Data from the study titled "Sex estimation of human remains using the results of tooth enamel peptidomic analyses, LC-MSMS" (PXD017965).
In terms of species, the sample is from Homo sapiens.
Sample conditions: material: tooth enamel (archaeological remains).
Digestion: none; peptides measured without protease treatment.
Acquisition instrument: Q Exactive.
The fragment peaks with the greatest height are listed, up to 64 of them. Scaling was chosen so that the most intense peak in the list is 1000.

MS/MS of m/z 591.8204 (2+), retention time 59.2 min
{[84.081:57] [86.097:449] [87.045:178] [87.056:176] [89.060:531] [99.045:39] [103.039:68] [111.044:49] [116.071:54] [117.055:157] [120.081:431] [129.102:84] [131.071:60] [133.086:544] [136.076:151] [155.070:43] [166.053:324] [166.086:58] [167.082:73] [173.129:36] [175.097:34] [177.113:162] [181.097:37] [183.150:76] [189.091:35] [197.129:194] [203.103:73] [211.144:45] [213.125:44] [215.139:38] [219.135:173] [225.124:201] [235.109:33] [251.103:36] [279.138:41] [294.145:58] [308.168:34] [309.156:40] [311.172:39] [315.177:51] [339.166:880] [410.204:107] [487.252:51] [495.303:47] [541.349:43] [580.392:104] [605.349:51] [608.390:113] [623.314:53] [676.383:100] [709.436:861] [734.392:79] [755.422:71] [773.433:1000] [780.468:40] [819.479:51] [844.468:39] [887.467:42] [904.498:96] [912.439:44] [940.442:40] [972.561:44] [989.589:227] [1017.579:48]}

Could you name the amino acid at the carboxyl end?
Residue: methionine (M).

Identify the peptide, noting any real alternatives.
1) (pyro)-QLNAPARLGIM(ox) [secure]

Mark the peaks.
imm L/I = 86.097; imm N = 87.056; y1 = 166.053; a2 = 197.129; y2-CH4SO = 215.139; b2 = 225.124; y2 = 279.138; a3 = 311.172; b3 = 339.166; b4 = 410.204; internal PARLG = 495.303; y5-CH4SO = 541.349; y5 = 605.349; internal PARLGI = 608.390; y6 = 676.383; y7-CH4SO = 709.436; b7 = 734.392; y7 = 773.433; y8-CH4SO = 780.468; y8 = 844.468; b9-NH3 = 887.467; b9 = 904.498; a10 = 989.589; b10 = 1017.579

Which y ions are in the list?
y1, y2, y5, y6, y7 and y8.

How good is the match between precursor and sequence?
The error is +3.0 ppm relative to the theoretical m/z of 591.8186.